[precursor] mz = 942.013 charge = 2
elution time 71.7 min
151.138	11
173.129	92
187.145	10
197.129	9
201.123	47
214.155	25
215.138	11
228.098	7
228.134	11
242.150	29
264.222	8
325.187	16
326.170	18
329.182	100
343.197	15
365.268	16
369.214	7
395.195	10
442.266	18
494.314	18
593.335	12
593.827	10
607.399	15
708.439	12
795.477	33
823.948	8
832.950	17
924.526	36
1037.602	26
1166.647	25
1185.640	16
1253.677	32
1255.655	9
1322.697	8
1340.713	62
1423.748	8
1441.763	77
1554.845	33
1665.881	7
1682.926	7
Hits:
- TVQLTSSELESTLETLK[Label:2H(4)]: firm, 99%
Share of listed intensity explained: 89% | Protein match: Leucine-rich PPR motif-containing protein, mitochondrial (LRPPRC, P42704) | Order not fixed by the main ion series: T1-V2
Interpreted peaks: y1 151.138; y2 264.222; y3 365.268; y4 494.314; y5 607.399; y6 708.439; y7 795.477; y8 924.526; y9 1037.602; y10 1166.647; y11 1253.677; y12 1340.713; y13 1441.763; y14 1554.845; b2 201.123; b3 329.182; b4 442.266; y12-H2O 1322.697; y13-H2O 1423.748; y15-NH3 1665.881; y15-H2O++ 832.950; a2 173.129; int(LT-CO) 187.145; int(LT-H2O) 197.129; int(QL-CO) 214.155; int(LT) 215.138; int(VQ) 228.134; int(QL) 242.150; int(QLT-H2O) 325.187; int(QLT) 343.197

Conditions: Species: Homo sapiens. Recorded for this sample: strain: HAP1; material: cells; dose: 5 µM; time: 4 hours; extract: diGly (ubiquitin remnant) peptide enrichment. The digest was prepared with trypsin. Data were collected with HCD fragmentation on Q Exactive Plus.